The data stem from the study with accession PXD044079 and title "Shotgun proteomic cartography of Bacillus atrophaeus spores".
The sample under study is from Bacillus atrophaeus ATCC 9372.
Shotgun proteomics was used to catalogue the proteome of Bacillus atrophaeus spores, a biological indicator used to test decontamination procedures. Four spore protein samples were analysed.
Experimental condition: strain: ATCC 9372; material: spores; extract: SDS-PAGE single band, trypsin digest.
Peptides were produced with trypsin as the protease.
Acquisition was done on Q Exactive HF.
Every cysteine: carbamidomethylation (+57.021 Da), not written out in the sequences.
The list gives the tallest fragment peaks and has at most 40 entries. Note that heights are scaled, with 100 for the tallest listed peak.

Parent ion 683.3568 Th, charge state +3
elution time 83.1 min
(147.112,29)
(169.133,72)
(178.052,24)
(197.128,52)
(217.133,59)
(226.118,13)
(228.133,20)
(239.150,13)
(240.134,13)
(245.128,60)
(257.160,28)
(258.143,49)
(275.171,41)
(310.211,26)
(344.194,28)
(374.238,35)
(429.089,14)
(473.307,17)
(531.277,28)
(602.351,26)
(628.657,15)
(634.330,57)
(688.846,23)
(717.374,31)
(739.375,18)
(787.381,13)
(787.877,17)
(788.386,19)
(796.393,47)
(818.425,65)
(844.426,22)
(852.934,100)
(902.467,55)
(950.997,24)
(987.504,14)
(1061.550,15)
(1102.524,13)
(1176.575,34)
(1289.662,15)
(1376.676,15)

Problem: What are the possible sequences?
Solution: FPVLNTSIDDKTDEVVQK
Chance of being right: 99%

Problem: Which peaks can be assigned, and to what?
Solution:
y1+: 147.112
y2+: 275.171
y3+: 374.238
y4+: 473.307
y5+: 602.351
y6+: 717.374
y7+: 818.425
y9+: 1061.550
y9++: 531.277
y10+: 1176.575
y11+: 1289.662
y12+: 1376.676
y12++: 688.846
y13++: 739.375
y14++: 796.393
y15++: 852.934
y16++: 902.467
y17++: 950.997
y17+++: 634.330
b2+: 245.128
b3+: 344.194
b9+: 987.504
b10+: 1102.524
b14++: 788.386
y2-H2O+: 257.160
y2-NH3+: 258.143
y14-H2O++: 787.381
y14-NH3++: 787.877
y15-NH3++: 844.426
a2+: 217.133
PV-CO internal: 169.133
PV internal: 197.128
LN internal: 228.133
PVL internal: 310.211